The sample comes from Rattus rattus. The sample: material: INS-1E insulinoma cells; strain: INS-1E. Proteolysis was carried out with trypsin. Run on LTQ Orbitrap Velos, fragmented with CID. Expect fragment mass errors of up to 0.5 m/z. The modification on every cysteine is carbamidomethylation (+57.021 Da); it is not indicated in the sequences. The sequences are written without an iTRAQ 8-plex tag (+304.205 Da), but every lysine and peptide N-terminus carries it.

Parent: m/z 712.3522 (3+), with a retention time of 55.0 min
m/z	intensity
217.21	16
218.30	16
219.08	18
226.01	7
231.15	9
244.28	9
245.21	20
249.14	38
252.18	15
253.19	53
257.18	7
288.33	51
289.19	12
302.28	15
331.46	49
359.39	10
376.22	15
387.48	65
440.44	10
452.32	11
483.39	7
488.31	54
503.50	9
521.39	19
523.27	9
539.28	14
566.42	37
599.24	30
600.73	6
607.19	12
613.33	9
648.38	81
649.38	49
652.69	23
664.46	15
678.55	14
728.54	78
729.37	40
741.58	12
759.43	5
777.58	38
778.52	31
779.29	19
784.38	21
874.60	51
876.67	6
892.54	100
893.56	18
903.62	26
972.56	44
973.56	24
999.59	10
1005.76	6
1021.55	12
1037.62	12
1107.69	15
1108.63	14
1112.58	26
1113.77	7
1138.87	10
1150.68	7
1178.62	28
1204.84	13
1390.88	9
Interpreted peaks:
288.33 y2 +LR
387.48 y3 +V
488.31 y4 +T
648.38 y5 +C
777.58 y6 +E
892.54 y7 +D
1005.76 y8 +I
503.50 y8(2+)
452.32 b1 +M(+15.99)
599.24 b2 +F
728.54 b3 +E
972.56 b5 +PF
759.43 y6-18
1112.58 b7-18
613.33 b8-18(2+)
729.37 b3 13C
893.56 y7 13C
973.56 b5 13C
1113.77 b7-18 13C
Peptide: M(+15.99)FEPFGTIDECTVLR
Certainty: 0.99
Close rivals: -
PTMs: oxidation on M1; Theoretical neutral mass: 2134.0382 Da; Error: -1.6 ppm; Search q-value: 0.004; Measured neutral mass: 2134.035 Da